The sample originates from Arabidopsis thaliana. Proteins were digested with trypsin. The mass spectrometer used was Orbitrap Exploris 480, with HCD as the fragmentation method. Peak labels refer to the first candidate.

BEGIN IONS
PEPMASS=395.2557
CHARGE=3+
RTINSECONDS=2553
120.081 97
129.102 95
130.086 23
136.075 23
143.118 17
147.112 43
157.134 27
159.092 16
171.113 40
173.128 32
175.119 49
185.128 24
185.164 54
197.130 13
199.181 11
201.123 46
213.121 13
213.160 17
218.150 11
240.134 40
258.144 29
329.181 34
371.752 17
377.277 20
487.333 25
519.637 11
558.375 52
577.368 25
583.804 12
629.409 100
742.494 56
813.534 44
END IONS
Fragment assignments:
y1 +R	175.119
y4 +ALK	487.333
y5 +A	558.375
y6 +A	629.409
y7 +I	742.494
y7++	371.752
y8 +A	813.534
b2 +LG	171.113
b3 +S	258.144
b3-H2O	240.134
a2	143.118
int LA-CO	157.134
int SL-CO	173.128
int LA	185.128
int SL	201.123
int GSLA	329.181
Putative peptide: LGSLAIAAALKR, 99%
Mods: none | Theoretical neutral mass: 1182.7448 Da | Share of listed intensity explained: 57% | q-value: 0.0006 | Order taken from the database: L1-G2, A9-K11